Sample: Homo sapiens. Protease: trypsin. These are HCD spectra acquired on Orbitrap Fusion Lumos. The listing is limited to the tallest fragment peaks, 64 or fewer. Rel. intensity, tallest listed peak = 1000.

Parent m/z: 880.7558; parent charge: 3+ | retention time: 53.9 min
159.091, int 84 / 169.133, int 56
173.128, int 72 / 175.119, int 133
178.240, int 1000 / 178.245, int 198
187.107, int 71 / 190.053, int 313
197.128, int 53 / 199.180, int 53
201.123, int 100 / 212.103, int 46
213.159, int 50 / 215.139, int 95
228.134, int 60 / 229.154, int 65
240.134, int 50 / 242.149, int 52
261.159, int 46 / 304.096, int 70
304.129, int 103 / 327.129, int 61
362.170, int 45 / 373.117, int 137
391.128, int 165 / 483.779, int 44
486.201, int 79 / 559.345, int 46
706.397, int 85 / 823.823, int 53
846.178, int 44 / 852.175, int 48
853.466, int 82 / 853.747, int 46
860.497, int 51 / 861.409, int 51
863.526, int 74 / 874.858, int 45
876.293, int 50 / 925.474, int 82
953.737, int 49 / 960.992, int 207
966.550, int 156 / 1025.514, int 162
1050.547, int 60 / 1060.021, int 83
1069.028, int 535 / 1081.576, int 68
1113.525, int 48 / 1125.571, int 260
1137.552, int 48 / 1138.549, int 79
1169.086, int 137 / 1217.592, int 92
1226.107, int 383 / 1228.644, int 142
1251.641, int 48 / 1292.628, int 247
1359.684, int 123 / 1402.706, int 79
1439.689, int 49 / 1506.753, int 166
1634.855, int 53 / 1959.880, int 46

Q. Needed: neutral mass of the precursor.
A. Computed: 2639.246 Da. Method: (m/z − 1.00728) × 3.

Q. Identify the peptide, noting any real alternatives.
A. (ac)-M(ox)NSLSEANTKFMFDLFQQFRK
Reliability: 0.99

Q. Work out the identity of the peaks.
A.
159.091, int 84 ? / 169.133, int 56 ?
173.128, int 72 int(SL-CO) / 175.119, int 133 ?
178.240, int 1000 ? / 178.245, int 198 ?
187.107, int 71 ? / 190.053, int 313 b(1)
197.128, int 53 ? / 199.180, int 53 ?
201.123, int 100 int(SL) / 212.103, int 46 ?
213.159, int 50 ? / 215.139, int 95 ?
228.134, int 60 ? / 229.154, int 65 ?
240.134, int 50 ? / 242.149, int 52 ?
261.159, int 46 int(LF) / 304.096, int 70 b(2)
304.129, int 103 ? / 327.129, int 61 b(3)-CH4SO
362.170, int 45 ? / 373.117, int 137 b(3)-H2O
391.128, int 165 b(3) / 483.779, int 44 y(7)²⁺
486.201, int 79 b(4)-H2O / 559.345, int 46 ?
706.397, int 85 y(5) / 823.823, int 53 ?
846.178, int 44 ? / 852.175, int 48 ?
853.466, int 82 y(6) / 853.747, int 46 ?
860.497, int 51 ? / 861.409, int 51 ?
863.526, int 74 ? / 874.858, int 45 ?
876.293, int 50 ? / 925.474, int 82 y(14)²⁺
953.737, int 49 ? / 960.992, int 207 y(15)²⁺
966.550, int 156 y(7) / 1025.514, int 162 y(16)²⁺
1050.547, int 60 ? / 1060.021, int 83 y(17)-H2O²⁺
1069.028, int 535 y(17)²⁺ / 1081.576, int 68 y(8)
1113.525, int 48 ? / 1125.571, int 260 y(18)²⁺
1137.552, int 48 ? / 1138.549, int 79 ?
1169.086, int 137 y(19)²⁺ / 1217.592, int 92 y(20)-NH3²⁺
1226.107, int 383 y(20)²⁺ / 1228.644, int 142 y(9)
1251.641, int 48 ? / 1292.628, int 247 ?
1359.684, int 123 y(10) / 1402.706, int 79 ?
1439.689, int 49 ? / 1506.753, int 166 y(11)
1634.855, int 53 y(12) / 1959.880, int 46 ?

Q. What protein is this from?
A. Serpin B3 (SERPINB3, P29508), residues 1 to 21 (other genes whose proteins hold it: 1).

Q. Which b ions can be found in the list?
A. b1, b2 and b3.